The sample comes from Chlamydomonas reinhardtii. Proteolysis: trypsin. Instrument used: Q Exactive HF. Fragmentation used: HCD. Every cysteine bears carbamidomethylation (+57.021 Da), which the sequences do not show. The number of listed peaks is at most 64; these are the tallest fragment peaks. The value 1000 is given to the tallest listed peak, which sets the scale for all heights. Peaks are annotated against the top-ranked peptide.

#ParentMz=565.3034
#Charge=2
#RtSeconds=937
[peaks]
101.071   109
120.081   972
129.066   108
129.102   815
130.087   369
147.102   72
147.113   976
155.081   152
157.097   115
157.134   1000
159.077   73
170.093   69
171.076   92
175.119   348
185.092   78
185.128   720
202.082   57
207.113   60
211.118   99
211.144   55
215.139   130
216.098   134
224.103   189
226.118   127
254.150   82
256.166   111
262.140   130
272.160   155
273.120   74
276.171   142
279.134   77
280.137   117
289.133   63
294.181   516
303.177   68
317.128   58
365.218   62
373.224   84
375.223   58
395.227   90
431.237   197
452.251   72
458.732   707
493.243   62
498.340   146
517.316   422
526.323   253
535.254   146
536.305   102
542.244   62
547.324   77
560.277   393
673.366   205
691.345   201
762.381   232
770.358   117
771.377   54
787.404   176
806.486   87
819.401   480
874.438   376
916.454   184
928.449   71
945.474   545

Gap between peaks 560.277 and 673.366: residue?
The gap comes to 113.089. The residue that fits is leucine or isoleucine (L/I), residue mass 113.084.

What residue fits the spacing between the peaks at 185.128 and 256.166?
The spacing of 71.038 matches alanine (A), whose residue mass is 71.037.

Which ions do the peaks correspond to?
- y1+, 175.12
- y2+, 303.18
- y3+, 431.24
- y4+, 560.28
- y5+, 673.37
- y6+, 787.40
- y7+, 874.44
- y8+, 945.47
- b2+, 185.13
- b3+, 256.17
- y8-NH3+, 928.45
- a2+, 157.13
- LAS-H2O internal, 254.15
- LAS internal, 272.16
- ASN internal, 273.12
- Imm-Q, 101.07

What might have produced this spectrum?
ALASNLEQQR
Assignment confidence: 0.99
Probable second peptide in the scan: AGSPGAGVCIDK [z=2] - b2+ 129.07, y1+ 147.11, b3+ 216.10, y2+ 262.14, y3+ 375.22, y4+ 535.25, y6+ 691.35, y7+ 762.38, y8+ 819.40, y9+ 916.45